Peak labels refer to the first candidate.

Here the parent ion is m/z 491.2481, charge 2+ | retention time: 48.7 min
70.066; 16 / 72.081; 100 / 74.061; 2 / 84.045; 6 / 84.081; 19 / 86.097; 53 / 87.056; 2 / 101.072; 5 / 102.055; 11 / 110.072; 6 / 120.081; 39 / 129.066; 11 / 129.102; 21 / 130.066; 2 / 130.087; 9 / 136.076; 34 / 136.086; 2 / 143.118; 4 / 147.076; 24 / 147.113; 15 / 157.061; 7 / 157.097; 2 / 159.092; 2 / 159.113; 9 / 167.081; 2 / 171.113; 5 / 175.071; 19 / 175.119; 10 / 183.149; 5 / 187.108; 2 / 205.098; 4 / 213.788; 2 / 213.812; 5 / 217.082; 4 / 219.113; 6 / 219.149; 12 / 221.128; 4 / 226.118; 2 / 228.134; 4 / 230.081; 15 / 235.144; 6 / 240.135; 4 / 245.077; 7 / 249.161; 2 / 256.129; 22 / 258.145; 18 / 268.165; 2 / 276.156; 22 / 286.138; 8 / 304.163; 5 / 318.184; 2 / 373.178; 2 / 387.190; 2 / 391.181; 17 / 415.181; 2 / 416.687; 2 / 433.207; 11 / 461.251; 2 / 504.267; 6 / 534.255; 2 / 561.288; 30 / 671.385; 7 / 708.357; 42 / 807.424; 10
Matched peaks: 147.113 (y1 +K), 276.156 (y2 +E), 391.181 (y3 +D), 504.267 (y4 +L), 561.288 (y5 +G), 708.357 (y6 +F), 807.424 (y7 +V), 175.071 (b2 +SS), 129.102 (y1-18), 130.087 (y1-17), 258.145 (y2-18), 157.061 (b2-18), 256.129 (b3-18), 147.076 (a2), 143.118 (int. GL-28), 159.113 (int. SV-28), 171.113 (int. GL), 187.108 (int. SV), 205.098 (int. FG), 217.082 (int. DE-28), 245.077 (int. DE), 286.138 (int. GLD), 304.163 (int. VFG), 318.184 (int. FGL), 415.181 (int. GLDE), 433.207 (int. FGLD), 72.081 (imm(V)), 84.045 (imm(E-18)), 84.081 (imm(K-17)), 86.097 (imm(L/I)), 102.055 (imm(E)), 120.081 (imm(F))
Putative IDs:
1) SSVFGLDEK	99%
Calculated mass: 980.4815 Da
Mass error: +0.2 ppm
Matched intensity: 75%
Bonds covered: 7 of 8
Measured neutral mass: 980.482 Da
Residues whose order the peaks leave open: none

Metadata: organism=Dreissena polymorpha. The proteins were cleaved with trypsin. The instrument was Q Exactive.